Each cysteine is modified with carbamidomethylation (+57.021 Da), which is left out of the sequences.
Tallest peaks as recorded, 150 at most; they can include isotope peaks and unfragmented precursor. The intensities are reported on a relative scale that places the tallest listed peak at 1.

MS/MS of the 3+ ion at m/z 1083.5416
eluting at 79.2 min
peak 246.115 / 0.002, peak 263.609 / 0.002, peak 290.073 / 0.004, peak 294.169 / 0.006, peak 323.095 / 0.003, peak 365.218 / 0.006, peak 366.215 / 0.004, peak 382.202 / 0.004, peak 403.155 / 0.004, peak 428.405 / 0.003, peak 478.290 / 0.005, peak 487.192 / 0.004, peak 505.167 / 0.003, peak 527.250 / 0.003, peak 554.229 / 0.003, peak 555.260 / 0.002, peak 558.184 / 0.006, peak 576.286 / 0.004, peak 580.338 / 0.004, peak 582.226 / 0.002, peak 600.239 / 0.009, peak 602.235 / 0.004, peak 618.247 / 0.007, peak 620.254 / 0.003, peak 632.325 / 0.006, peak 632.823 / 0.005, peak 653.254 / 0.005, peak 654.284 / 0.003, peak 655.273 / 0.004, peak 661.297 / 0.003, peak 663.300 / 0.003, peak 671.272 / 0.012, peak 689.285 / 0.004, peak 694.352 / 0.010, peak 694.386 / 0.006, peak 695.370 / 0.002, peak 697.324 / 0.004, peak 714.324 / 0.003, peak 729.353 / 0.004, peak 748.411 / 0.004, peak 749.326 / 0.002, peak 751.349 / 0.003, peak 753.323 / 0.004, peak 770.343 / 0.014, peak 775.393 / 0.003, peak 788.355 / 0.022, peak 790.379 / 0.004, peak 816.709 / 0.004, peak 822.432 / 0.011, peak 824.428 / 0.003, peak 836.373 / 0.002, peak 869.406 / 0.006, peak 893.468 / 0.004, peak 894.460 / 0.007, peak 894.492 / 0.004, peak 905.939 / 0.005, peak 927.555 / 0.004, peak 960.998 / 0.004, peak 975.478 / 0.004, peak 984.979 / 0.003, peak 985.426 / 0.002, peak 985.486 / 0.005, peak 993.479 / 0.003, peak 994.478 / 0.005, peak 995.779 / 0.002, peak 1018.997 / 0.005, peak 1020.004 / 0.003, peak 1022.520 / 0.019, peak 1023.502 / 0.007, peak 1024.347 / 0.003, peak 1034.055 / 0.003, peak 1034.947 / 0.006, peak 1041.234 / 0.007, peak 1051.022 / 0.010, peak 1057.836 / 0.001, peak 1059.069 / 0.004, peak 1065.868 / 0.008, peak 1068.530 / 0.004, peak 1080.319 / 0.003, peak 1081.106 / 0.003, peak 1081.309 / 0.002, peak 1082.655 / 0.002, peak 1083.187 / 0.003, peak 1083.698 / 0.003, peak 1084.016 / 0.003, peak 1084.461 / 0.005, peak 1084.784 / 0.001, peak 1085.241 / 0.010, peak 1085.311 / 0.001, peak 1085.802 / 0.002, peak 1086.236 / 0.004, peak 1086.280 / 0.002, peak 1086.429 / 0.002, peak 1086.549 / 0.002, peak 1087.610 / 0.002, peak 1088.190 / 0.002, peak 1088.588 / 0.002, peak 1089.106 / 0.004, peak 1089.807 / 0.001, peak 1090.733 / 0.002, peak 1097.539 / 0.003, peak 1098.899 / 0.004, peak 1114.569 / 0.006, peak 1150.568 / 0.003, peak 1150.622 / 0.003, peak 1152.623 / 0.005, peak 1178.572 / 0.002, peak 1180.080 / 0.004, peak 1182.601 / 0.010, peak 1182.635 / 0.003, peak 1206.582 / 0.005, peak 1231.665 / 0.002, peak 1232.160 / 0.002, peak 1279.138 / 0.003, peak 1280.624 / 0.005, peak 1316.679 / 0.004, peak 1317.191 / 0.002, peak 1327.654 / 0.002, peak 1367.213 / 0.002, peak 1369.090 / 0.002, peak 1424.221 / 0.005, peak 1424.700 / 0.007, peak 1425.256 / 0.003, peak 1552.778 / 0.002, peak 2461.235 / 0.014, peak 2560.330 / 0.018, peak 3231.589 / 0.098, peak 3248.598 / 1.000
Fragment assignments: 365.218 is y(3), 403.155 is b(3), 600.239 is b(5)-H2O, 618.247 is b(5), 632.325 is y(11) 2+, 632.823 is y(11) 2+ iso1, 661.297 is a(6), 671.272 is b(6)-H2O, 689.285 is b(6), 694.386 is y(6), 770.343 is b(7)-H2O, 788.355 is b(7), 822.432 is y(7), 869.406 is b(8)-H2O, 893.468 is y(8), 905.939 is b(17)-NH3 2+, 984.979 is b(19)-NH3 2+, 985.486 is b(19)-NH3 2+ iso1, 993.479 is b(19) 2+, 1022.520 is y(9), 1086.549 is a(10), 1097.539 is b(10)-NH3, 1114.569 is b(10), 1150.568 is y(10), 1178.572 is b(22) 2+, 1316.679 is y(12)-H2O, 1327.654 is b(12), 2461.235 is y(23), 2560.330 is y(24), 3248.598 is precursor
Interpretation: ECINTAVVNIVNGADKESALQEAQDTLAFK
Certainty: 60%

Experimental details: Peptides were generated by digestion with trypsin.